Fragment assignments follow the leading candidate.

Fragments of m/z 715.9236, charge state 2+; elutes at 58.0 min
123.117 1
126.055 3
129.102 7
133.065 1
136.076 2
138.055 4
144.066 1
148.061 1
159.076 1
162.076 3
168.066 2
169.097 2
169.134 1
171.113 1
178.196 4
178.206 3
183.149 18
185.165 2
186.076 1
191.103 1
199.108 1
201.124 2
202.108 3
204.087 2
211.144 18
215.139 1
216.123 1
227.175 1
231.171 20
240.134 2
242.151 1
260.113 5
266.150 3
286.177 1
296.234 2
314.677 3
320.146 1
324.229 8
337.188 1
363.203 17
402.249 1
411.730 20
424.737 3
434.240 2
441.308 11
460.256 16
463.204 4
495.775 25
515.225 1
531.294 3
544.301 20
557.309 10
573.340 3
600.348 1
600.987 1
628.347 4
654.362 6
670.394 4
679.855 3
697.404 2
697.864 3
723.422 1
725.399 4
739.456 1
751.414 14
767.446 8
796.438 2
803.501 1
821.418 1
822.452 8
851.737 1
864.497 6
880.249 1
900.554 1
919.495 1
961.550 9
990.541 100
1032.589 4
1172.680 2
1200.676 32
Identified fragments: 231.171 (y2) | 441.308 (y4) | 803.501 (y8) | 900.554 (y9) | 169.097 (b2) | 240.134 (b3) | 337.188 (b4) | 434.240 (b5) | 531.294 (b6) | 628.347 (b7) | 725.399 (b8) | 822.452 (b9) | 990.541 (b11) | 1200.676 (b13) | 600.348 (a7) | 697.404 (a8) | 1172.680 (a13) | 266.150 (PAP internal) | 324.229 (PII internal) | 363.203 (PAPP internal) | 460.256 (PAPPP internal) | 557.309 (PAPPPP internal) | 573.340 (PPPAPI internal)
Likeliest peptide: APAPPPPPPPAPIIV (95%)
Mods: none
Formula: C71H111N15O16
Matched intensity: 51%
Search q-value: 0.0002
Source protein: HMA domain-containing protein (LOC112277339, A0A2K1IEU8)
Species: Physcomitrium patens
Measured neutral mass: 1429.833 Da
Order taken from the database: A1-P2, P10-A11, P12-I13, I14-V15

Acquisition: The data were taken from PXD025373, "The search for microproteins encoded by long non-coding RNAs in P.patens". Organism: Physcomitrium patens. The sample: material: gametophore; extract: endogenous peptides. Sample preparation did not include digestion with a protease. Spectra from Q Exactive HF, fragmentation method HCD.